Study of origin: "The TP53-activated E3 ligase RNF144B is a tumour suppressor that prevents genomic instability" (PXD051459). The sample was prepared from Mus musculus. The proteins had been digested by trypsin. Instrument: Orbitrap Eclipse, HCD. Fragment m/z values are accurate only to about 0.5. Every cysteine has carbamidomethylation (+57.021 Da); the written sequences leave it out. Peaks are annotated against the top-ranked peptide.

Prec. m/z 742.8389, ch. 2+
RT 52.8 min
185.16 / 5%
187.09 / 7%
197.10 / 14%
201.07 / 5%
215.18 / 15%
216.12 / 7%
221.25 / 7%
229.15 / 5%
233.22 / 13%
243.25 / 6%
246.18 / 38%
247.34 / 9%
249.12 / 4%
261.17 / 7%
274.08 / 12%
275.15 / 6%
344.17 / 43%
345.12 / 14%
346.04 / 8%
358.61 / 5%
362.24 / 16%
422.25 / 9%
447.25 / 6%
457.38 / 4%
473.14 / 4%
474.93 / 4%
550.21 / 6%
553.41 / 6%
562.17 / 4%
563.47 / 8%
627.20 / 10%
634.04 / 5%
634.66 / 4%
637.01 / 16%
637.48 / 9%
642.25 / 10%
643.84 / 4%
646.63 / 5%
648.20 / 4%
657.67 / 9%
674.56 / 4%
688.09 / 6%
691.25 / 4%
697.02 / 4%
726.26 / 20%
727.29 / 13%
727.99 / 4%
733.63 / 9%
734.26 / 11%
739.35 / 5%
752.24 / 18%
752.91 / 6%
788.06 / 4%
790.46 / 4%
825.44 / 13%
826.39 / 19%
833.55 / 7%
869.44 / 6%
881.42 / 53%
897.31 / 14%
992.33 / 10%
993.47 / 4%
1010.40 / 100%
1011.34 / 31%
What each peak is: 1010.40 y_8; 881.42 y_7; 344.17 b_3-H2O; 1011.34 y_8 13C; 752.24 y_6; 362.24 b_3; 215.18 b_2; 197.10 b_2-H2O; 992.33 y_8-H2O; 637.48 y_5; 422.25 y_3; 187.09 a_2; 447.25 a_4; 550.21 y_4; 457.38 b_4-H2O
Matches:
1. LTFLEEDSQSCR (confidence 99%)
Precursor error: +1.3 ppm | Protein's organism: Mus musculus | Measured neutral mass: 1483.663 Da